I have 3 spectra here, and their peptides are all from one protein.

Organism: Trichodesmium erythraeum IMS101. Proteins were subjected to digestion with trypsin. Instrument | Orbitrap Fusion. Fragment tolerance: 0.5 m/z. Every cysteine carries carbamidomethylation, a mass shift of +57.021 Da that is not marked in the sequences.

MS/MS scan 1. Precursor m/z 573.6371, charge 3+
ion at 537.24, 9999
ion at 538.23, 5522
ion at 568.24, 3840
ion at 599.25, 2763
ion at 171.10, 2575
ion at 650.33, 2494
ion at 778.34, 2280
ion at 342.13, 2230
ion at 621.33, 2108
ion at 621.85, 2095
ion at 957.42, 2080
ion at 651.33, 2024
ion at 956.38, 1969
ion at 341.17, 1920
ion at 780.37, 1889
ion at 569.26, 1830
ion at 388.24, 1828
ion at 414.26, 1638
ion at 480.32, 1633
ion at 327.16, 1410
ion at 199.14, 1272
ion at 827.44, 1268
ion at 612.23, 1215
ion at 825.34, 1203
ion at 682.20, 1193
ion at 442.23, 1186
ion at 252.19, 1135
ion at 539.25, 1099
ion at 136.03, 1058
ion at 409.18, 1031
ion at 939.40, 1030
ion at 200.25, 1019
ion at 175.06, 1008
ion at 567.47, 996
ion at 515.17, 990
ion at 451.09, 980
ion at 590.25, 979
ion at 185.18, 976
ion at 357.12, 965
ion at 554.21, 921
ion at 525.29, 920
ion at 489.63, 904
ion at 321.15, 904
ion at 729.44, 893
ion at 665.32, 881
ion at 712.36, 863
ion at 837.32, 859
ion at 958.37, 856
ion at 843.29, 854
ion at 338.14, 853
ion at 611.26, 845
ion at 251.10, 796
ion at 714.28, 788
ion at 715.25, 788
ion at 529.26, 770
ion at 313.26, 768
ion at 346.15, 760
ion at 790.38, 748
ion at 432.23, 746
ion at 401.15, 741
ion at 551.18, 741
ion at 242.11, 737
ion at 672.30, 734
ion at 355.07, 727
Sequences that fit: {"LPTGTEIDEIIGAAYR": "99%"}
Labelled peaks: 537.24 = y5, 599.25 = b6, 650.33 = y6, 956.38 = b9, 341.17 = a4, 414.26 = b8 2+, 480.32 = y4, 827.44 = b8, 442.23 = a5, 136.03 = imm. Y, 409.18 = y3, 175.06 = y1, 321.15 = y2-NH3, 712.36 = b7, 338.14 = y2, 611.26 = b12-H2O 2+

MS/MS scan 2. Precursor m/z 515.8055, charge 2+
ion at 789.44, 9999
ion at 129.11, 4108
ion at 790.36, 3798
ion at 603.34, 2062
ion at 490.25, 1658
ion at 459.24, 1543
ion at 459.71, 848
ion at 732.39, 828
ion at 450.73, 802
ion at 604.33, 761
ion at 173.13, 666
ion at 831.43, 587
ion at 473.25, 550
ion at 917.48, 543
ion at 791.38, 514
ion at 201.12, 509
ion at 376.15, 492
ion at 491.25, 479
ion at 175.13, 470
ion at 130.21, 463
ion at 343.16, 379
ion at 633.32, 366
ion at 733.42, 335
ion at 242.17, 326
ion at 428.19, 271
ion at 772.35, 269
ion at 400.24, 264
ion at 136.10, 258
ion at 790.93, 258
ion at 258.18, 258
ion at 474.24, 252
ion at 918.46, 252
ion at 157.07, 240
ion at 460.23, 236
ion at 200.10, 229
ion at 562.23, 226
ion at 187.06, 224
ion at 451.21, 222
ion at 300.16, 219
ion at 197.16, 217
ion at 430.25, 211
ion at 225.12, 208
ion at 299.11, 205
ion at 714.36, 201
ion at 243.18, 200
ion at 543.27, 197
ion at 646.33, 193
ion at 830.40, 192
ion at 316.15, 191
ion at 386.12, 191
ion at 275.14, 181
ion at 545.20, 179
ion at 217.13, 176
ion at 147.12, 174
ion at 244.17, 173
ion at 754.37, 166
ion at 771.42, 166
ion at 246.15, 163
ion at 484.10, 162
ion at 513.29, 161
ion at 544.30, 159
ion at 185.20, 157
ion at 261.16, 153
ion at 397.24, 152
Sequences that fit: {"IKGELPFAR": "99%"}
Labelled peaks: 789.44 = y7, 790.36 = y7 isotope, 603.34 = y5, 490.25 = y4, 459.24 = y8 2+, 732.39 = y6, 450.73 = y8-H2O 2+ or y8-NH3 2+, 604.33 = y5 isotope, 473.25 = y4-NH3, 917.48 = y8, 376.15 = y3-NH3, 491.25 = y4 isotope, 175.13 = y1, 733.42 = y6 isotope, 242.17 = b2, 428.19 = b4, 772.35 = y7-NH3, 400.24 = a4, 918.46 = y8 isotope, 157.07 = y1-H2O, 225.12 = b2-NH3, 299.11 = b3, 714.36 = y6-H2O, 246.15 = y2

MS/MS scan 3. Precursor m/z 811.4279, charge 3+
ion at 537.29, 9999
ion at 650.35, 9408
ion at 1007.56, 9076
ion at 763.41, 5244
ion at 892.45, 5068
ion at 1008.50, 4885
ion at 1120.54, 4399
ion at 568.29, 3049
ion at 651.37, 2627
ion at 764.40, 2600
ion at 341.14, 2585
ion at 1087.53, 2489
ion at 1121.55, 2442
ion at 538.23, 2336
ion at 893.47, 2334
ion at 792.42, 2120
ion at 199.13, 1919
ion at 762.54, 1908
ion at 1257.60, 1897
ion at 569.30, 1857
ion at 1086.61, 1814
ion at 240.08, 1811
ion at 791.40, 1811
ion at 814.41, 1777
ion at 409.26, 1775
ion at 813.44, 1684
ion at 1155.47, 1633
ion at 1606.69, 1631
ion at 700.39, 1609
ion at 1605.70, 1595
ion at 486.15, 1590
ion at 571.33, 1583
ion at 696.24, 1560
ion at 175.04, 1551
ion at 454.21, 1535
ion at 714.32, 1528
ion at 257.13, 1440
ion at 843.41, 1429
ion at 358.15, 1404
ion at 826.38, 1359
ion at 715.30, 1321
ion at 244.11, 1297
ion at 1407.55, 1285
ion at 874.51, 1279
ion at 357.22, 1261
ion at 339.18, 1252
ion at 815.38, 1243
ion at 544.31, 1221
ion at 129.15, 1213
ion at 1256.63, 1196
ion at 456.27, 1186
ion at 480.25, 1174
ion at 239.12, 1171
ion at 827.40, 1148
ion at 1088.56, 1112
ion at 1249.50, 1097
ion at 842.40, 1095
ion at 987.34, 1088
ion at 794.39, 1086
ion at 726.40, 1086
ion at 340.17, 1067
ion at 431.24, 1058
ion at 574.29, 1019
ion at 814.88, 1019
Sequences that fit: {"QQTLDKLPTGTEIDEIIGAAYR": "99%"}
Labelled peaks: 537.29 = y5, 650.35 = y6, 1007.56 = y9, 763.41 = y7, 892.45 = y8, 1008.50 = y9 isotope, 1120.54 = y10, 568.29 = b5-H2O, 651.37 = y6 isotope, 764.40 = y7 isotope, 341.14 = b3-NH3, 1121.55 = y10 isotope, 538.23 = y5 isotope, 893.47 = y8 isotope, 240.08 = b2-NH3, 409.26 = y3, 1606.69 = y15 isotope, 1605.70 = y15, 175.04 = y1, 454.21 = b4-NH3, 714.32 = b6, 257.13 = b2, 358.15 = b3, 826.38 = b15-H2O 2+, 1407.55 = y13, 874.51 = y8-H2O, 480.25 = y4, 239.12 = b2-H2O, 1249.50 = y11, 794.39 = y15-H2O 2+

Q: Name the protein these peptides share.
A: Phycobilisome linker polypeptide (Tery_2486, Q111Y0).

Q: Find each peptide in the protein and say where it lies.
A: QQTLDKLPTGTEIDEIIGAAYR (30-51), LPTGTEIDEIIGAAYR (36-51), IKGELPFAR (170-178).

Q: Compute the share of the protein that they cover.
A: They cover 13% of the protein, 31 of its 236 residues.